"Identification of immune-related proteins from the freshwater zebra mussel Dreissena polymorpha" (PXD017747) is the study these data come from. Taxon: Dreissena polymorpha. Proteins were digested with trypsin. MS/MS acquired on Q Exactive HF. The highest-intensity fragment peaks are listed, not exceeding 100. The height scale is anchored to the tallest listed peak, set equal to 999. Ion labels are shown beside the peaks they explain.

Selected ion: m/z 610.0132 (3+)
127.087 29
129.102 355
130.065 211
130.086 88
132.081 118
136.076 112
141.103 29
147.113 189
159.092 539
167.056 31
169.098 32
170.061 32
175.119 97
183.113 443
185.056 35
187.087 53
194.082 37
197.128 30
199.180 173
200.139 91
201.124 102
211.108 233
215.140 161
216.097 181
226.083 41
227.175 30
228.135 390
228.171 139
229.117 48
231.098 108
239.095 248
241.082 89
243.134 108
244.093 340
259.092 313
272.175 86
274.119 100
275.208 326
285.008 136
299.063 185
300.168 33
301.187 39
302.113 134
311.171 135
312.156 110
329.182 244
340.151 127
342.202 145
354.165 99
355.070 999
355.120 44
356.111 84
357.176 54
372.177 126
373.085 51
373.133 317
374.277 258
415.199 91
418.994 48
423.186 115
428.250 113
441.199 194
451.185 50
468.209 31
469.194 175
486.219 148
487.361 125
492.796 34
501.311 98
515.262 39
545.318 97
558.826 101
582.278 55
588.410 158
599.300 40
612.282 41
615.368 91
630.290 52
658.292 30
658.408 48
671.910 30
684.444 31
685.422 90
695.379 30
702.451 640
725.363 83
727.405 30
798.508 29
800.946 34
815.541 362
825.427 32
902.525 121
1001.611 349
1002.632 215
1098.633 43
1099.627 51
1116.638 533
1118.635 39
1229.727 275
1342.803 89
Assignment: not identified
Measured neutral mass: 1827.018 Da